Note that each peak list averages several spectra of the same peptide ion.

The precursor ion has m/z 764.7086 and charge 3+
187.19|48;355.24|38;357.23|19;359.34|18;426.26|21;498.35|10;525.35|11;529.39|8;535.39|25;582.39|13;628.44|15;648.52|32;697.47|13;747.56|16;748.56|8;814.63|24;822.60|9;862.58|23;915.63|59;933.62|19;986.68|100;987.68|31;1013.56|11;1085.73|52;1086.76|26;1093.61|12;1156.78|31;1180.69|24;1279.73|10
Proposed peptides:
- ASLEAQC(cam)PGVVSC(cam)ADVLAFAAR, probability 90%
Theoretical neutral mass: 2291.1038 Da | Explained intensity: 25% | Bond coverage: 8 of 21 | Residues whose order the peaks leave open: A1-V10, A18-R22
Peak identities: y_6 (648.52), y_5 (535.39), y_11 (1180.69), y_8 (862.58), y_9 (933.62), y_7 (747.56), y_10 (1093.61), b_10 (1013.56), y_12 (1279.73), y_7+i (748.56)

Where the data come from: Organism(s): Zea mays. Fragmentation used: HCD. Fragment m/z values are accurate only to about 0.5.